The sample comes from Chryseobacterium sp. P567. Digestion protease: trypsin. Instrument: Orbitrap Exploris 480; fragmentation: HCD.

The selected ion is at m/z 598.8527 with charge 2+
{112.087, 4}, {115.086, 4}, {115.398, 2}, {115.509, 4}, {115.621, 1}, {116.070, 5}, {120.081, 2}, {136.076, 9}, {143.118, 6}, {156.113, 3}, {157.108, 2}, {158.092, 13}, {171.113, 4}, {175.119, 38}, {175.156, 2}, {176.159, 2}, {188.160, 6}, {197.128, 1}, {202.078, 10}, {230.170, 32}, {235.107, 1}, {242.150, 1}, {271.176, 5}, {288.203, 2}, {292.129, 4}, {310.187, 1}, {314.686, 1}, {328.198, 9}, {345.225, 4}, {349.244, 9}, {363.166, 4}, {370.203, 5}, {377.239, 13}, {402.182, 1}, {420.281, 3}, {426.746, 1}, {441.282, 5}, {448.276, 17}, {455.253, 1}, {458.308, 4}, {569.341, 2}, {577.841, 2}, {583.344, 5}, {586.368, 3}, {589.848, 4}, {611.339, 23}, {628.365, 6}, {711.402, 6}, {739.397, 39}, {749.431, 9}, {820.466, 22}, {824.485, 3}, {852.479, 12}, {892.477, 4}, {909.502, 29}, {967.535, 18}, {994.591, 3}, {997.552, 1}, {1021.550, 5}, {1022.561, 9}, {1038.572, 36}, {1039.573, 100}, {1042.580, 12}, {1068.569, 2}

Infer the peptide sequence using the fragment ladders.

A neutral mass of 1195.691 Da follows from the precursor at m/z 598.8527 with charge 2+.

y series from the C-terminal end, starting value H2O + H+ (19.018):
y1 175.119: +156.101 = R
y2 288.203: +113.084 = L/I
y3 345.225: +57.022 = G
y4 458.308: +113.083 = L/I
y5 586.368: +128.060 = Q
y6 749.431: +163.063 = Y
y7 820.466: +71.035 = A
From the last y ion to the whole peptide (MH+): 376.23 = F with the terminal +229.16

From a start of one proton (1.007), the b ions read from the N-terminal end:
b1 377.239: +376.232 = F with the terminal +229.16
b2 448.276: +71.037 = A
b3 611.339: +163.063 = Y
b4 739.397: +128.058 = Q
b5 852.479: +113.082 = L/I
b6 909.502: +57.023 = G
Remainder from the last b ion to MH+ minus water: 269.19 = a gap that could be L/I + R

The matching sequence is [TMT6plex]-FAYQLGLR, which has a calculated mass of 1195.692 Da. Telling L from I takes more than these masses.

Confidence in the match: high, 99%
Fragment annotation: 112.087 -> imm(R-NH3), 120.081 -> imm(F), 136.076 -> imm(Y), 143.118 -> int LG-CO, 157.108 -> y1-H2O, 158.092 -> y1-NH3, 171.113 -> int LG, 175.119 -> y1, 230.170 -> whole tag, 235.107 -> int AY, 242.150 -> int QL, 271.176 -> y2-NH3, 288.203 -> y2, 292.129 -> int YQ, 328.198 -> y3-NH3, 345.225 -> y3, 349.244 -> a1, 363.166 -> int AYQ, 377.239 -> b1, 420.281 -> a2, 441.282 -> y4-NH3, 448.276 -> b2, 458.308 -> y4, 569.341 -> y5-NH3, 583.344 -> a3, 586.368 -> y5, 589.848 -> precursor-H2O(2+), 611.339 -> b3, 711.402 -> a4, 739.397 -> b4, 749.431 -> y6, 820.466 -> y7, 824.485 -> a5, 852.479 -> b5, 892.477 -> b6-NH3, 909.502 -> b6